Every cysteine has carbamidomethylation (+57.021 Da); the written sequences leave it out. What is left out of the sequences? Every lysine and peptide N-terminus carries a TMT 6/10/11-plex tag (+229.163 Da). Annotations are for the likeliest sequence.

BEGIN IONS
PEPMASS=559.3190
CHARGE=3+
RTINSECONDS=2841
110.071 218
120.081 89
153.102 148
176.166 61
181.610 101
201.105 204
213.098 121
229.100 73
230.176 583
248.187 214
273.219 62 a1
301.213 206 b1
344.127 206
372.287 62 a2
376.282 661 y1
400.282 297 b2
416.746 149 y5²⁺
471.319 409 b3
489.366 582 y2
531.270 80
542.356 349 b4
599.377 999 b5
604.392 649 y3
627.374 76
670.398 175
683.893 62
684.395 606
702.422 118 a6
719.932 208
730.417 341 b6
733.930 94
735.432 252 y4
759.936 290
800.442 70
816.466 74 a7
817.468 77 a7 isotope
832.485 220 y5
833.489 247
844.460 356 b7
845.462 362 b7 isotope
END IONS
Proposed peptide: AVAAGMNPMDLK (confidence 99%)
Modified residues: only the fixed ones | Calculated mass: 1674.9203 Da | Mass error: +8.9 ppm | Matched intensity: 61% | Backbone bonds with an ion: 11 of 11 | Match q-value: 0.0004 | Organism: Escherichia coli | Precursor neutral mass: 1674.935 Da | Residues whose order the peaks leave open: none

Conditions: The biological source of the sample is Escherichia coli. Conditions of this sample: strain: DH5-alpha; material: cell lysate digest; medium: LB broth. Enzymatic digestion was performed using trypsin. The fragmentation method was HCD, and the measurements were made on Orbitrap Fusion.